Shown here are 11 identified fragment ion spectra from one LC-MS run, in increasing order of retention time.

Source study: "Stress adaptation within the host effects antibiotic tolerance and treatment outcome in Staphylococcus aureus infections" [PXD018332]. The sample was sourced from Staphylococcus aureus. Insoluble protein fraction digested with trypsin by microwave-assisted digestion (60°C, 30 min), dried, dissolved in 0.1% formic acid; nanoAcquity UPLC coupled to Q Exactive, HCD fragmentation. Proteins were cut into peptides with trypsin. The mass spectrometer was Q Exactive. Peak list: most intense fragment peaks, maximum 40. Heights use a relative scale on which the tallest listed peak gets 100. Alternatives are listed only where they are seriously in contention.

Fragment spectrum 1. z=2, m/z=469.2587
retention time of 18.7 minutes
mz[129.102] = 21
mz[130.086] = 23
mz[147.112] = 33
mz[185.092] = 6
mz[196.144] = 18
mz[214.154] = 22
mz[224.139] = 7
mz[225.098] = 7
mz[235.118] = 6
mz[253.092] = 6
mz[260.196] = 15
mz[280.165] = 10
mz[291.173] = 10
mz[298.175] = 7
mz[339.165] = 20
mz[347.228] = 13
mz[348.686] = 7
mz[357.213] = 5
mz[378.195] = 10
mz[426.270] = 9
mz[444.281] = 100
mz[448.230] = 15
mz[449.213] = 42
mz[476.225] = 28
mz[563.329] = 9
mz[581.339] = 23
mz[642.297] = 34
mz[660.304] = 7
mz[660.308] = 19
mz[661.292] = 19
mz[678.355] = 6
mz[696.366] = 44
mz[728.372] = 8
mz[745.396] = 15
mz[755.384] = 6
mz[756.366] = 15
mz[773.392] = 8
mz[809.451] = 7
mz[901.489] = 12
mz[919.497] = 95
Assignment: QIDHPSIK
Confidence: 99%
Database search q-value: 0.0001; Observed mass: 936.503 Da
Annotation: 129.102 = y(1)-H2O, 130.086 = y(1)-NH3, 147.112 = y(1), 185.092 = internal-PS, 214.154 = a(2), 224.139 = b(2)-H2O, 225.098 = internal-DH-CO, 235.118 = internal-HP, 253.092 = internal-DH, 260.196 = y(2), 280.165 = internal-PSI-H2O, 291.173 = y(5)++, 298.175 = internal-PSI, 339.165 = b(3)-H2O, 347.228 = y(3), 348.686 = y(6)++, 426.270 = y(4)-H2O, 444.281 = y(4), 476.225 = b(4)-H2O, 563.329 = y(5)-H2O, 581.339 = y(5), 660.308 = b(6)-H2O, 661.292 = b(6)-NH3, 678.355 = y(6)-H2O, 696.366 = y(6), 773.392 = b(7)-H2O, 809.451 = y(7)

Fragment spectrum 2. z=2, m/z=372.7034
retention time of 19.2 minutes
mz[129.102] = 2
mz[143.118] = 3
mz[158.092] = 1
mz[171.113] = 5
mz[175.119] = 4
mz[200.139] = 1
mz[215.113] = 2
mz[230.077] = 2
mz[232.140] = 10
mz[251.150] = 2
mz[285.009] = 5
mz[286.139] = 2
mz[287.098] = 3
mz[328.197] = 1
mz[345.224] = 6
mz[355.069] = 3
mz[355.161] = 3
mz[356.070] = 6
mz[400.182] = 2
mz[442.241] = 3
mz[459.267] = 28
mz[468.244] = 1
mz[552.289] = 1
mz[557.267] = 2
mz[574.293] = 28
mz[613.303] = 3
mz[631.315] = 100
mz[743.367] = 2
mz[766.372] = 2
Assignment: LGDNIGR
Confidence: 99%
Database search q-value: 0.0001; Observed mass: 743.392 Da
Annotation: 143.118 = a(2), 158.092 = y(1)-NH3, 171.113 = b(2), 175.119 = y(1), 215.113 = y(2)-NH3, 230.077 = internal-DN, 232.140 = y(2), 286.139 = b(3), 287.098 = internal-GDN, 328.197 = y(3)-NH3, 345.224 = y(3), 400.182 = b(4), 442.241 = y(4)-NH3, 459.267 = y(4), 557.267 = y(5)-NH3, 574.293 = y(5), 613.303 = y(6)-H2O, 631.315 = y(6)

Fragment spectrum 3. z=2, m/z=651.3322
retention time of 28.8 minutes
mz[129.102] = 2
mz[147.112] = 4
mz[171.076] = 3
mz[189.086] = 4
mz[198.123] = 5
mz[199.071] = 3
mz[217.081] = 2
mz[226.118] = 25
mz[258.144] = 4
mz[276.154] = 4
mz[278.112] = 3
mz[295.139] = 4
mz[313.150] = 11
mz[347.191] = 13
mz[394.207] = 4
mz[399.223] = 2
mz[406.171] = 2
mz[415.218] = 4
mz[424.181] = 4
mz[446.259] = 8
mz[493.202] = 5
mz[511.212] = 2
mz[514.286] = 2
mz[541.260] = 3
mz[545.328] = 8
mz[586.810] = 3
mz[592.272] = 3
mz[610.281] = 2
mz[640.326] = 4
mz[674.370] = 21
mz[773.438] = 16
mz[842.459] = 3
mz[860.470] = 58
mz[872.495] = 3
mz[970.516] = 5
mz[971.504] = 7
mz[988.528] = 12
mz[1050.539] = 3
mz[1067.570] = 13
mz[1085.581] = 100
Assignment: ESPQSVEVVAEK
Confidence: 99%
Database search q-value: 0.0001; Observed mass: 1300.650 Da
Annotation: 129.102 = y(1)-H2O, 147.112 = y(1), 189.086 = a(2), 198.123 = internal-PQ-CO, 199.071 = b(2)-H2O, 217.081 = b(2), 226.118 = internal-PQ, 258.144 = y(2)-H2O, 276.154 = y(2), 295.139 = internal-SPQ-H2O, 313.150 = internal-SPQ, 347.191 = y(3), 399.223 = internal-EVVA, 415.218 = internal-SVEV, 424.181 = b(4)-H2O, 446.259 = y(4), 511.212 = b(5)-H2O, 541.260 = internal-PQSVE, 545.328 = y(5), 586.810 = y(11)++, 610.281 = b(6)-H2O, 640.326 = internal-PQSVEV, 674.370 = y(6), 773.438 = y(7), 842.459 = y(8)-H2O, 860.470 = y(8), 970.516 = y(9)-H2O, 971.504 = y(9)-NH3, 988.528 = y(9), 1067.570 = y(10)-H2O, 1085.581 = y(10)

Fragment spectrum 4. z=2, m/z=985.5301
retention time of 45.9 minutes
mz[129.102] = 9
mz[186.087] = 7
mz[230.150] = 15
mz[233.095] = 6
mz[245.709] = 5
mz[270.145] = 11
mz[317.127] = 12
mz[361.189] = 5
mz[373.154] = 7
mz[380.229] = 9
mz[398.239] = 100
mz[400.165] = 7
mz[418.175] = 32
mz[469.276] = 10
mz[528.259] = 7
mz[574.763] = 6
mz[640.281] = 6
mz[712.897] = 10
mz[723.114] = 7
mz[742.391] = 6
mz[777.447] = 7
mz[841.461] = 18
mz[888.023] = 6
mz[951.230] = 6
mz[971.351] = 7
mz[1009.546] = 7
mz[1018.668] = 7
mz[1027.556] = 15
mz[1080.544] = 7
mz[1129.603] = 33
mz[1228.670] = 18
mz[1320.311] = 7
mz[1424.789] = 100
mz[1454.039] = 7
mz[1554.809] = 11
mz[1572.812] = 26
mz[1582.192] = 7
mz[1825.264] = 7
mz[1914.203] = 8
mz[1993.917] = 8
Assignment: ANMTKPVVGFIGGQTAPPGK
Confidence: 90%
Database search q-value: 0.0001; Observed mass: 1969.046 Da
Annotation: 129.102 = y(1)-H2O, 186.087 = b(2), 230.150 = internal-TK, 233.095 = internal-MT, 270.145 = internal-TAP, 317.127 = b(3), 361.189 = internal-MTK, 380.229 = y(4)-H2O, 398.239 = y(4), 400.165 = b(4)-H2O, 418.175 = b(4), 469.276 = y(5), 528.259 = b(5)-H2O, 712.897 = y(15)++, 742.391 = b(7), 841.461 = b(8), 1129.603 = y(12), 1228.670 = y(13), 1424.789 = y(15), 1554.809 = b(16)-H2O, 1572.812 = b(16)

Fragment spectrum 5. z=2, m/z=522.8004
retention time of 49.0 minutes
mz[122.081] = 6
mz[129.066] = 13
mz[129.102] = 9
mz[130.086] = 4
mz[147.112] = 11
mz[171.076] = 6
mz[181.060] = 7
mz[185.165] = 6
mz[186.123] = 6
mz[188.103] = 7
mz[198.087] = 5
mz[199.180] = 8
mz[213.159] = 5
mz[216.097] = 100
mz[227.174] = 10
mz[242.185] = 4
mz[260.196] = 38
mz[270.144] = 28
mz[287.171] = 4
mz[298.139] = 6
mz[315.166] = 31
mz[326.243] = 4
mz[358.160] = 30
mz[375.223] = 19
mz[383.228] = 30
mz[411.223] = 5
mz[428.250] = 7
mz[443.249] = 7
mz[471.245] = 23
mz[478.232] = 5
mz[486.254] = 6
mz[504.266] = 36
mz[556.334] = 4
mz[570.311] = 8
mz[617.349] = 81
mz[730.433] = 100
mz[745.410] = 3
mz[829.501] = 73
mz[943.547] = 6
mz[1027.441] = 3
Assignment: TNVLIEDLK
Confidence: 99%
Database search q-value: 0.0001; Observed mass: 1043.586 Da
Annotation: 129.102 = y(1)-H2O, 130.086 = y(1)-NH3, 147.112 = y(1), 185.165 = internal-VL-CO, 188.103 = a(2), 198.087 = b(2)-H2O, 199.180 = internal-LI-CO, 213.159 = internal-VL, 216.097 = b(2), 227.174 = internal-LI, 242.185 = y(2)-H2O, 260.196 = y(2), 287.171 = a(3), 298.139 = b(3)-NH3, 315.166 = b(3), 326.243 = internal-VLI, 358.160 = internal-IED, 375.223 = y(3), 411.223 = b(4)-NH3, 428.250 = b(4), 471.245 = internal-LIED, 486.254 = y(4)-H2O, 504.266 = y(4), 617.349 = y(5), 730.433 = y(6), 829.501 = y(7), 943.547 = y(8)

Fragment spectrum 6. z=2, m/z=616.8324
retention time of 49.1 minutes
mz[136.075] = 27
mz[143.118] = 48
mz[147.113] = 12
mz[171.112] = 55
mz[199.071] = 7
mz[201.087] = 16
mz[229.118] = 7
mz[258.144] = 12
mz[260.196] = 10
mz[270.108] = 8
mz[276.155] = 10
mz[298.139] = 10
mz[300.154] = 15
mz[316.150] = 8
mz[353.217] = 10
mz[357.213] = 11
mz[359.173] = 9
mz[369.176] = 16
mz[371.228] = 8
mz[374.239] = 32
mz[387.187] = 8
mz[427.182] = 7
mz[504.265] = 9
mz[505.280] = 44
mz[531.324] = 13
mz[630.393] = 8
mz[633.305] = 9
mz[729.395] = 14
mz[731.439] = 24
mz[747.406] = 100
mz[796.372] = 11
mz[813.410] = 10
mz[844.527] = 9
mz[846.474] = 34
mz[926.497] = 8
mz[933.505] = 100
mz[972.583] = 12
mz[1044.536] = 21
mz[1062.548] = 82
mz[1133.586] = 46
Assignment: VAESVELMNLK
Confidence: 99%
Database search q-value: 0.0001; Observed mass: 1231.650 Da
Annotation: 143.118 = a(2), 147.113 = y(1), 171.112 = b(2), 201.087 = internal-AE, 229.118 = internal-VE, 260.196 = y(2), 298.139 = internal-ESV-H2O, 300.154 = b(3), 316.150 = internal-ESV, 357.213 = y(3)-NH3, 359.173 = internal-LMN, 369.176 = b(4)-H2O, 374.239 = y(3), 387.187 = b(4), 505.280 = y(4), 729.395 = y(6)-H2O, 747.406 = y(6), 846.474 = y(7), 933.505 = y(8), 1044.536 = y(9)-H2O, 1062.548 = y(9), 1133.586 = y(10)

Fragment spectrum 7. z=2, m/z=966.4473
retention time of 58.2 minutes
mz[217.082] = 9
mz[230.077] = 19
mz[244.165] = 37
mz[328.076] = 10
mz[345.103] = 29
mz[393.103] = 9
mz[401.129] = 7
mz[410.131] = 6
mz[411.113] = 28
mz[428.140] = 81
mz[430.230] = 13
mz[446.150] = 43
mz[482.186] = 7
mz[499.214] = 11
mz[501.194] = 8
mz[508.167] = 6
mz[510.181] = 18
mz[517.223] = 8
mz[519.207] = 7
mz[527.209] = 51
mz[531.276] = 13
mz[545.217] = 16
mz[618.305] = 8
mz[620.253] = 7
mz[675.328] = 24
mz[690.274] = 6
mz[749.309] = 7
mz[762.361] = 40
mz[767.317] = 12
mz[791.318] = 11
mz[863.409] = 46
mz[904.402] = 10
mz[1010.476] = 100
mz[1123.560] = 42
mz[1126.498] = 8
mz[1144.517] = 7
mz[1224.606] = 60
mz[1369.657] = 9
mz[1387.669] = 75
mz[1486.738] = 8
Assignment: DNDTVYTIFTSGSTGEPK
Confidence: 99%
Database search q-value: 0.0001; Observed mass: 1930.880 Da
Annotation: 217.082 = internal-DT, 230.077 = b(2), 244.165 = y(2), 328.076 = b(3)-NH3, 345.103 = b(3), 428.140 = b(4)-H2O, 430.230 = y(4), 446.150 = b(4), 517.223 = a(5), 527.209 = b(5)-H2O, 531.276 = y(5), 545.217 = b(5), 618.305 = y(6), 675.328 = y(7), 690.274 = b(6)-H2O, 762.361 = y(8), 791.318 = b(7)-H2O, 863.409 = y(9), 904.402 = b(8)-H2O, 1010.476 = y(10), 1123.560 = y(11), 1224.606 = y(12), 1369.657 = y(13)-H2O, 1387.669 = y(13), 1486.738 = y(14)

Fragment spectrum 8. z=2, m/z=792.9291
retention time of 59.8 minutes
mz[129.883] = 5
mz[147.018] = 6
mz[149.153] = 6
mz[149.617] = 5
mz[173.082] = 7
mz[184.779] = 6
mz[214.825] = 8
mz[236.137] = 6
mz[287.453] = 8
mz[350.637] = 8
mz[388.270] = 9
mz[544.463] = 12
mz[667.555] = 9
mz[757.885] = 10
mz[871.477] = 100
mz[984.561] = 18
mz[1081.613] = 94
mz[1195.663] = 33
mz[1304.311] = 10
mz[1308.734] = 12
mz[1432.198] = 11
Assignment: EFINPLPHISYVR
Confidence: 90%
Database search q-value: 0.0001; Observed mass: 1583.844 Da
Annotation: 871.477 = y(7), 984.561 = y(8), 1081.613 = y(9), 1195.663 = y(10), 1308.734 = y(11)

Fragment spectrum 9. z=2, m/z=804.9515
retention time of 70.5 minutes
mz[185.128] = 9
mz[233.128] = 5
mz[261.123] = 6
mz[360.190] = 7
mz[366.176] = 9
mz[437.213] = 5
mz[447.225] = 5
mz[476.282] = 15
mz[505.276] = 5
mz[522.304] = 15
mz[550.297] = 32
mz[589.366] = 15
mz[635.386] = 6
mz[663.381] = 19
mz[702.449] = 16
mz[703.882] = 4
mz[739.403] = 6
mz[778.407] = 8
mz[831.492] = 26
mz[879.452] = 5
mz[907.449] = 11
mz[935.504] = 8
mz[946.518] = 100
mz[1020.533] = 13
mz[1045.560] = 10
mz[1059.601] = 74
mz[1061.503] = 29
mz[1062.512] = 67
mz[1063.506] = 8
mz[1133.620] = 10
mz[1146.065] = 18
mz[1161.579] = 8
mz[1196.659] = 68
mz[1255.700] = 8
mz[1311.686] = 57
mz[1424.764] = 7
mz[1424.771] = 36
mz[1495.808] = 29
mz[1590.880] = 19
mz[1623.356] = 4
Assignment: IALDHIDEIISTIR
Confidence: 99%
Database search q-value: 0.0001; Observed mass: 1607.888 Da
Annotation: 185.128 = b(2), 366.176 = internal-LDH, 437.213 = internal-ALDH, 476.282 = y(4), 522.304 = a(5), 550.297 = b(5), 589.366 = y(5), 635.386 = a(6), 663.381 = b(6), 702.449 = y(6), 703.882 = y(12)-H2O++, 739.403 = y(13)-H2O++, 778.407 = b(7), 831.492 = y(7), 879.452 = a(8), 907.449 = b(8), 946.518 = y(8), 1020.533 = b(9), 1059.601 = y(9), 1133.620 = b(10), 1196.659 = y(10), 1311.686 = y(11), 1424.771 = y(12), 1495.808 = y(13)

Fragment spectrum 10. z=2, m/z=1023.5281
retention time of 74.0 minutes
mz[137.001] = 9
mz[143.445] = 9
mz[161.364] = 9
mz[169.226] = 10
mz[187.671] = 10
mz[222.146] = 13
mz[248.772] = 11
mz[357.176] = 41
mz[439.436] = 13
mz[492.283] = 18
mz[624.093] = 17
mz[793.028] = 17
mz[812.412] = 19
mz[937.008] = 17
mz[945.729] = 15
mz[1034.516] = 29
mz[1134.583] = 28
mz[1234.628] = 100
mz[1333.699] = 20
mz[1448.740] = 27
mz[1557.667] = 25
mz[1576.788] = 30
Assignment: IDQIENVTVDQVAEMITK
Confidence: 90%
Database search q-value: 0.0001; Observed mass: 2045.042 Da
Annotation: 357.176 = b(3), 492.283 = y(4), 812.412 = b(7), 1034.516 = y(9), 1234.628 = y(11), 1333.699 = y(12), 1576.788 = y(14)

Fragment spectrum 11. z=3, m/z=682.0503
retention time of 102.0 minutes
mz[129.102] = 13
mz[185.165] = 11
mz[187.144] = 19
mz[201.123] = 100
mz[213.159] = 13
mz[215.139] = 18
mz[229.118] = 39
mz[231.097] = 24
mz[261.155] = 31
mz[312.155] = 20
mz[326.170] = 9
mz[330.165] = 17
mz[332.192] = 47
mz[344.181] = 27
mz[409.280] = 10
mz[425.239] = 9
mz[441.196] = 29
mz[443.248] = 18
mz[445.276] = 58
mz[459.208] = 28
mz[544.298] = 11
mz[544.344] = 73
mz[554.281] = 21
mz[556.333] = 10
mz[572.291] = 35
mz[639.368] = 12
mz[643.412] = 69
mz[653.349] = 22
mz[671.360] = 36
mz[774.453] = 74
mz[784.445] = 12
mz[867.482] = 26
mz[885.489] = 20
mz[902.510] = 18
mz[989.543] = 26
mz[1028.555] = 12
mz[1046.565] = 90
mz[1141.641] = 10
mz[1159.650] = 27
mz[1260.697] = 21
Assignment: DLTELVLTLGSQMVVLANK
Confidence: 99%
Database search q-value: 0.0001; Observed mass: 2043.129 Da
Annotation: 129.102 = y(1)-H2O, 185.165 = internal-LV-CO, 187.144 = internal-LT-CO, 201.123 = a(2), 213.159 = internal-LV, 215.139 = internal-LT, 229.118 = b(2), 231.097 = internal-TE, 261.155 = y(2), 312.155 = b(3)-H2O, 326.170 = internal-LTE-H2O, 330.165 = b(3), 332.192 = y(3), 344.181 = internal-LTE, 441.196 = b(4)-H2O, 443.248 = y(8)-NH3++, 445.276 = y(4), 459.208 = b(4), 544.298 = a(5), 544.344 = y(5), 554.281 = b(5)-H2O, 572.291 = b(5), 643.412 = y(6), 653.349 = b(6)-H2O, 671.360 = b(6), 774.453 = y(7), 784.445 = b(7), 867.482 = b(8)-H2O, 885.489 = b(8), 902.510 = y(8), 989.543 = y(9), 1028.555 = y(10)-H2O, 1046.565 = y(10), 1141.641 = y(11)-H2O, 1159.650 = y(11), 1260.697 = y(12)